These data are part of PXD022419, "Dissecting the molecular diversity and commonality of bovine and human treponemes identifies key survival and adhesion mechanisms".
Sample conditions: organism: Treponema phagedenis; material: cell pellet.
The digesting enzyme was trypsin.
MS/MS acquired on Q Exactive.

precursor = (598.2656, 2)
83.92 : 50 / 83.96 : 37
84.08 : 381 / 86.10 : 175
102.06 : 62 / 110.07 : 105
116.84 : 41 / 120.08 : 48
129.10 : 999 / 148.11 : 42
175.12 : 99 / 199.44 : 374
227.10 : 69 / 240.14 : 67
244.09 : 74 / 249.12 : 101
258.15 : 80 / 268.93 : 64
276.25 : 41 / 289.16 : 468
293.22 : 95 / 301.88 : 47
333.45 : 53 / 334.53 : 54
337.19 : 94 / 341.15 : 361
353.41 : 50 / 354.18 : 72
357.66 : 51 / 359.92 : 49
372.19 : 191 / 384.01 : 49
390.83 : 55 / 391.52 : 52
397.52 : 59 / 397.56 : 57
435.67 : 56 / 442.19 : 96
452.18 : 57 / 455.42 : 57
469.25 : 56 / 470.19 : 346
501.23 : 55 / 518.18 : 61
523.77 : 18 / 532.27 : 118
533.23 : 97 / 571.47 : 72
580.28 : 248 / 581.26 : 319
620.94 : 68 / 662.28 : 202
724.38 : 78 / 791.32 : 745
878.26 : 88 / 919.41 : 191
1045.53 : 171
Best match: EFKEEEDNR [99%]
Modifications: none; Backbone bonds with an ion: 6 of 8; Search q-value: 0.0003; From protein: Uncharacterized protein (FUT82_05265, A0A0B7GTB5); Location: 172-180
Peaks accounted for:
84.08 imm K-NH3
102.06 a1
120.08 imm F
175.12 y1
249.12 a2
289.16 y2
533.23 y4
662.28 y5
791.32 y6
919.41 y7